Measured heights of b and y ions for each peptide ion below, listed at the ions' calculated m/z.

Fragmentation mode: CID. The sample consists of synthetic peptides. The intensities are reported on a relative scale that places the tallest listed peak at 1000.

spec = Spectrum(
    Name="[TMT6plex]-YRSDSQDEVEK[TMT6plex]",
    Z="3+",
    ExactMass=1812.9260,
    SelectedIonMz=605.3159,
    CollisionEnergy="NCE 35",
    peak_list=[(275.171, 20, "b2++"), (318.687, 20, "b3++"), (367.218, 10, "y4++"), (376.276, 770, "y1"), (419.716, 40, "b5++"), (483.746, 60, "b6++"), (505.318, 190, "y2"), (532.277, 90, "y7++"), (541.259, 1000, "b7++"), (549.335, 10, "b2"), (589.791, 40, "y8++"), (636.367, 10, "b3"), (655.315, 60, "b9++"), (719.836, 140, "b10++"), (733.429, 370, "y4"), (751.394, 30, "b4"), (848.456, 70, "y5"), (1063.547, 130, "y7"), (1081.511, 20, "b7")]
)

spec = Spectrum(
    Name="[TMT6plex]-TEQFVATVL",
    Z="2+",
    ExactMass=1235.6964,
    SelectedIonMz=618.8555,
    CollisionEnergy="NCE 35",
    peak_list=[(231.170, 333, "y2"), (460.260, 333, "b2"), (588.319, 1000, "b3"), (834.456, 667, "b5"), (905.493, 1000, "b6"), (906.493, 667, "y8"), (1006.541, 1000, "b7")]
)

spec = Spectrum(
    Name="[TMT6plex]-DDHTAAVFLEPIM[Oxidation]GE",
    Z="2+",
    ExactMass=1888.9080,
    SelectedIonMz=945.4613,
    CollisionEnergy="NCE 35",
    peak_list=[(345.197, 110, "b1"), (352.117, 90, "y3"), (460.224, 50, "b2"), (465.201, 20, "y4"), (470.240, 60, "b7++"), (543.775, 60, "b8++"), (562.254, 630, "y5"), (597.283, 20, "b3"), (600.317, 70, "b9++"), (664.838, 170, "b10++"), (691.297, 100, "y6"), (698.331, 40, "b4"), (713.364, 90, "b11++"), (715.853, 30, "y13++"), (769.368, 140, "b5"), (773.366, 20, "y14++"), (804.381, 60, "y7"), (840.405, 280, "b6"), (843.424, 120, "b13++"), (871.935, 330, "b14++"), (1050.518, 30, "y9"), (1086.542, 210, "b8"), (1121.555, 20, "y10"), (1199.626, 320, "b9"), (1293.640, 10, "y12"), (1328.668, 1000, "b10"), (1430.698, 20, "y13"), (1538.805, 40, "b12"), (1545.725, 30, "y14")]
)

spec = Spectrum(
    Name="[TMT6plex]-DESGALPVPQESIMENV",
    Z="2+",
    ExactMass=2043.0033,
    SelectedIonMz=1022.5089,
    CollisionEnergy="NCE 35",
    peak_list=[(345.197, 60, "b1"), (474.240, 20, "b2"), (492.212, 20, "y4"), (561.272, 30, "b3"), (618.293, 20, "b4"), (689.330, 200, "b5"), (692.328, 30, "y6"), (802.414, 690, "b6"), (821.371, 20, "y7"), (899.467, 30, "b7"), (949.430, 40, "y8"), (998.536, 1000, "b8"), (1046.482, 720, "y9"), (1095.588, 10, "b9"), (1223.647, 40, "b10"), (1242.604, 530, "y11"), (1352.690, 30, "b11"), (1355.688, 150, "y12"), (1426.725, 10, "y13"), (1483.746, 20, "y14"), (1552.806, 40, "b13"), (1570.778, 20, "y15"), (1683.846, 20, "b14"), (1699.821, 30, "y16"), (1812.889, 10, "b15")]
)

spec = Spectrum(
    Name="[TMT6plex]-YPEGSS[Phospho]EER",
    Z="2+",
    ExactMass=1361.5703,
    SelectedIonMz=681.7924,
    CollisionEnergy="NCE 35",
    peak_list=[(300.605, 10, "y4++"), (304.162, 510, "y2"), (393.234, 660, "b1"), (433.204, 210, "y3"), (437.153, 20, "y7++"), (485.679, 60, "y8++"), (490.286, 40, "b2"), (600.203, 380, "y4"), (619.329, 1000, "b3"), (744.256, 210, "y6"), (763.382, 60, "b5"), (873.299, 180, "y7"), (930.381, 10, "b6"), (970.351, 450, "y8"), (1059.423, 90, "b7"), (1188.466, 130, "b8")]
)

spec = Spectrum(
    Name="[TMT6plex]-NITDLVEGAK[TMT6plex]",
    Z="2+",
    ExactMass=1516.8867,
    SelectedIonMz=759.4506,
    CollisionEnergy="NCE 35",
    peak_list=[(344.213, 240, "b1"), (376.276, 160, "y1"), (447.313, 60, "y2"), (457.297, 170, "b2"), (504.334, 460, "y3"), (558.345, 110, "b3"), (633.377, 350, "y4"), (673.372, 1000, "b4"), (732.445, 230, "y5"), (786.456, 280, "b5"), (845.529, 720, "y6"), (885.524, 270, "b6"), (960.556, 160, "y7"), (1014.567, 280, "b7"), (1061.604, 310, "y8"), (1071.588, 70, "b8"), (1142.625, 100, "b9"), (1174.688, 90, "y9")]
)

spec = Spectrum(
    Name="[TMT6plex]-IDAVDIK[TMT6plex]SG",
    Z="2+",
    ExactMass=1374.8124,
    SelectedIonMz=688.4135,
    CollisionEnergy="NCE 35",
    peak_list=[(343.254, 150, "b1"), (458.281, 690, "b2"), (459.777, 110, "y7++"), (520.329, 170, "y3"), (529.318, 190, "b3"), (607.381, 370, "b7++"), (628.387, 190, "b4"), (633.413, 1000, "y4"), (650.897, 200, "b8++"), (743.414, 960, "b5"), (748.440, 250, "y5"), (847.509, 140, "y6"), (856.498, 110, "b6"), (918.546, 580, "y7"), (1033.573, 340, "y8")]
)

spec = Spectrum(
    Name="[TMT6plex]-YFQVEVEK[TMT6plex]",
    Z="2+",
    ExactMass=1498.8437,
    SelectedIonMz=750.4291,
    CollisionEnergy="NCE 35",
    peak_list=[(367.218, 30, "y4++"), (376.276, 1000, "y1"), (393.234, 330, "b1"), (416.753, 30, "y5++"), (505.318, 290, "y2"), (540.302, 270, "b2"), (554.316, 40, "y7++"), (604.387, 450, "y3"), (668.361, 570, "b3"), (733.429, 860, "y4"), (767.429, 310, "b4"), (832.498, 380, "y5"), (896.472, 600, "b5"), (960.556, 280, "y6"), (995.540, 270, "b6"), (1107.625, 480, "y7"), (1124.583, 560, "b7")]
)

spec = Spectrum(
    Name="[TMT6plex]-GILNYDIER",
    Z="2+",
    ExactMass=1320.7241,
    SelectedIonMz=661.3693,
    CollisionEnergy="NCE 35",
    peak_list=[(287.192, 90, "b1"), (304.162, 20, "y2"), (400.276, 130, "b2"), (417.246, 630, "y3"), (513.360, 100, "b3"), (532.273, 20, "y4"), (627.403, 150, "b4"), (695.336, 30, "y5"), (790.466, 70, "b5"), (809.379, 70, "y6"), (905.493, 1000, "b6"), (922.463, 120, "y7"), (1018.577, 110, "b7"), (1035.547, 30, "y8"), (1147.620, 210, "b8")]
)

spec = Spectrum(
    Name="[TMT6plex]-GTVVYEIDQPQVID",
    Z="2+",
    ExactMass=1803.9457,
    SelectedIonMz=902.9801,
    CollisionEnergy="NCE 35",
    peak_list=[(487.308, 22, "b3"), (571.309, 422, "y5"), (586.376, 67, "b4"), (699.367, 44, "y6"), (749.440, 67, "b5"), (814.394, 89, "y7"), (878.482, 89, "b6"), (927.478, 44, "y8"), (991.566, 200, "b7"), (1056.521, 22, "y9"), (1106.593, 89, "b8"), (1219.584, 44, "y10"), (1234.652, 1000, "b9")]
)

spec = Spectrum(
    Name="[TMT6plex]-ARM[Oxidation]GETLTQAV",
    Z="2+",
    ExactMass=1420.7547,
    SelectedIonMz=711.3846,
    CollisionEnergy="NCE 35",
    peak_list=[(457.308, 40, "b2"), (502.773, 40, "b7++"), (531.314, 40, "y5"), (553.297, 120, "b8++"), (604.344, 40, "b3"), (617.327, 1000, "b9++"), (632.361, 40, "y6"), (652.845, 760, "b10++"), (661.365, 240, "b4"), (790.408, 80, "b5"), (1004.540, 80, "b7"), (1105.587, 80, "b8")]
)

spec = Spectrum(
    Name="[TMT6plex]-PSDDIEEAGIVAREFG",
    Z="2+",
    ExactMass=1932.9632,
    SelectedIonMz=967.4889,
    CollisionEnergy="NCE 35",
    peak_list=[(327.223, 30, "b1"), (414.255, 90, "b2"), (424.735, 10, "y8++"), (460.253, 10, "y9++"), (508.251, 70, "y4"), (524.775, 20, "y10++"), (529.282, 720, "b3"), (579.289, 80, "y5"), (589.296, 20, "y11++"), (644.309, 1000, "b4"), (678.357, 150, "y6"), (703.352, 30, "y13++"), (757.393, 240, "b5"), (760.865, 60, "y14++"), (791.441, 190, "y7"), (804.381, 40, "y15++"), (848.462, 220, "y8"), (856.439, 400, "b14++"), (886.436, 480, "b6"), (919.500, 620, "y9"), (929.973, 750, "b15++"), (1015.478, 350, "b7"), (1048.542, 290, "y10"), (1086.515, 180, "b8"), (1143.537, 210, "b9"), (1177.585, 170, "y11"), (1256.621, 210, "b10"), (1290.669, 670, "y12"), (1355.689, 160, "b11"), (1405.696, 580, "y13"), (1426.726, 60, "b12"), (1520.723, 60, "y14"), (1607.755, 40, "y15")]
)

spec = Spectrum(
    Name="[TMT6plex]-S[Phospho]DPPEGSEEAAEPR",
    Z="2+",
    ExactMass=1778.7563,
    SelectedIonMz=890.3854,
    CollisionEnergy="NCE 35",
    peak_list=[(272.172, 70, "y2"), (397.169, 30, "b1"), (512.195, 420, "b2"), (543.289, 50, "y5"), (634.791, 20, "y12++"), (672.331, 50, "y6"), (801.374, 20, "y7"), (835.344, 70, "b5"), (945.427, 110, "y9"), (979.397, 10, "b7"), (1074.470, 20, "y10"), (1171.523, 20, "y11"), (1237.482, 30, "b9"), (1268.575, 1000, "y12"), (1308.519, 10, "b10"), (1379.557, 10, "b11"), (1383.602, 30, "y13"), (1508.599, 80, "b12")]
)

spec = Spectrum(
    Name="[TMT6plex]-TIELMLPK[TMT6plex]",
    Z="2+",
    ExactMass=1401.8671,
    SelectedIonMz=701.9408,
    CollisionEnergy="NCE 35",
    peak_list=[(331.218, 120, "b1"), (359.230, 50, "y4++"), (376.276, 370, "y1"), (415.772, 60, "y5++"), (444.302, 120, "b2"), (473.328, 1000, "y2"), (573.345, 350, "b3"), (586.413, 260, "y3"), (686.429, 570, "b4"), (717.453, 320, "y4"), (817.469, 450, "b5"), (830.537, 220, "y5"), (930.553, 640, "b6"), (959.580, 140, "y6"), (1027.606, 100, "b7"), (1072.664, 100, "y7")]
)